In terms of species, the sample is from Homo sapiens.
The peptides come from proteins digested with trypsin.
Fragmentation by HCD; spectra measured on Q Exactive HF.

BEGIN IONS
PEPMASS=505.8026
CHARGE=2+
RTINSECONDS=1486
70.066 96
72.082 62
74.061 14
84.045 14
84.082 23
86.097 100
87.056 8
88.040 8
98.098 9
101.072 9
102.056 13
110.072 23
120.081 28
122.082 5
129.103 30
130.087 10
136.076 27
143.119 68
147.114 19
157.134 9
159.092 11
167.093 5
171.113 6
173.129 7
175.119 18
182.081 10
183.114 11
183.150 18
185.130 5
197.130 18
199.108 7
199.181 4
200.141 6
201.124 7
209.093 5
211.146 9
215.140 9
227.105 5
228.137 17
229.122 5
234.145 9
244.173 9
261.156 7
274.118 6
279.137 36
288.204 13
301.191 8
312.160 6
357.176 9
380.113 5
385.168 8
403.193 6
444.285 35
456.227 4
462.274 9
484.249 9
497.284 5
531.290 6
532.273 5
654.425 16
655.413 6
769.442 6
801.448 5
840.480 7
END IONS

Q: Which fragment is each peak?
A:
70.066,imm(P)
84.045,imm(E-18)
84.082,imm(K-17)
86.097,imm(L/I)
102.056,imm(E)
129.103,y1-18
130.087,y1-17
143.119,a1
147.114,y1
171.113,b1
173.129,int IS-28
183.114,int IS-18
183.150,int PI-28
199.108,int EP-28
200.141,a2
201.124,int IS
209.093,int EP-18
211.146,int PI
227.105,int EP
228.137,b2
234.145,y2
357.176,b3
444.285,y4
497.284,prec-17^2
654.425,y6
840.480,y8

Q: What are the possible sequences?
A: (cam)-LGEPIPISK (confidence 85%)

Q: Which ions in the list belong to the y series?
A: y1, y2, y4, y6 and y8.

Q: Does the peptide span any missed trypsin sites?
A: Missed cleavages: none.

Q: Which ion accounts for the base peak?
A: The ion imm(L/I) gives the peak at m/z 86.097; it corresponds to the immonium ion of leucine or isoleucine.